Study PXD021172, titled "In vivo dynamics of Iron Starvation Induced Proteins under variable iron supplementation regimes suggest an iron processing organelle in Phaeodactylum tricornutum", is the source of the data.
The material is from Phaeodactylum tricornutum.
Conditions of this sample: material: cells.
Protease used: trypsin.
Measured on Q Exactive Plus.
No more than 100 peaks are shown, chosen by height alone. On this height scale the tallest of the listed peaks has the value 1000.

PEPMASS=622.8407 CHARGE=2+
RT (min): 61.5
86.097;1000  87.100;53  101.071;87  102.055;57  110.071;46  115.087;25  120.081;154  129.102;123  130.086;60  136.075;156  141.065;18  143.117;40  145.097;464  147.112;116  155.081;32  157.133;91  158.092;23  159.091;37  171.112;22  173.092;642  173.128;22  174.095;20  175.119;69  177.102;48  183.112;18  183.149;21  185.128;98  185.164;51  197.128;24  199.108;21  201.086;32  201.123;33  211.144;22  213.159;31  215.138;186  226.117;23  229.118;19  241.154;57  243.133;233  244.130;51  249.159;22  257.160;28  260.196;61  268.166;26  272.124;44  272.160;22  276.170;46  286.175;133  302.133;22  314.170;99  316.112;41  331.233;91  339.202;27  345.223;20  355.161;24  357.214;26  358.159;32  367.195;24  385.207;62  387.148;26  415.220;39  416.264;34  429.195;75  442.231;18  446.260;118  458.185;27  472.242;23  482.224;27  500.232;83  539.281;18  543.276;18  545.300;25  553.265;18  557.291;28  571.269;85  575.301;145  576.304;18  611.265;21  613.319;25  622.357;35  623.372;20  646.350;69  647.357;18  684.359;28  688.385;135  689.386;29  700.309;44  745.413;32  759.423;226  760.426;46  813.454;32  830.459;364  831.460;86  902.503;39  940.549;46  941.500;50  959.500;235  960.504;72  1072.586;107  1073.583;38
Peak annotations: 147.112: y1; 260.196: y2; 331.233: y3; 446.260: y4; 575.301: y5; 688.385: y6; 759.423: y7; 830.459: y8; 959.500: y9; 1072.586: y10; 173.092: b2; 286.175: b3; 415.220: b4; 557.291: b6; 129.102: y1-H2O; 130.086: y1-NH3; 941.500: y9-H2O; 155.081: b2-H2O; 268.166: b3-H2O; 539.281: b6-H2O; 145.097: a2; 157.133: internal AL-CO; 185.128: internal AL; 201.086: internal EA; 215.138: internal LE-CO; 243.133: internal LE; 272.124: internal EAA; 314.170: internal ALE; 316.112: internal EDA; 358.159: internal IED; 385.207: internal ALEA; 429.195: internal AIED; 86.097: imm(L/I); 102.055: imm(E); 87.100: imm(L/I) isotope; 174.095: b2 isotope; 576.304: y5 isotope; 689.386: y6 isotope; 760.426: y7 isotope; 831.460: y8 isotope; 960.504: y9 isotope; 1073.583: y10 isotope
Interpretation: TALEAAIEDAIK (secure, 99%)
PTMs: none
Error: +0.7 ppm
Share of listed intensity explained: 72%
Cleavages seen: 10 of 11
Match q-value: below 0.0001
Protein match: Protein heat shock protein Hsp70 (HSP70A, B7FQ84)
Position in protein: 570-581
Stretches of unproven order: T1-A2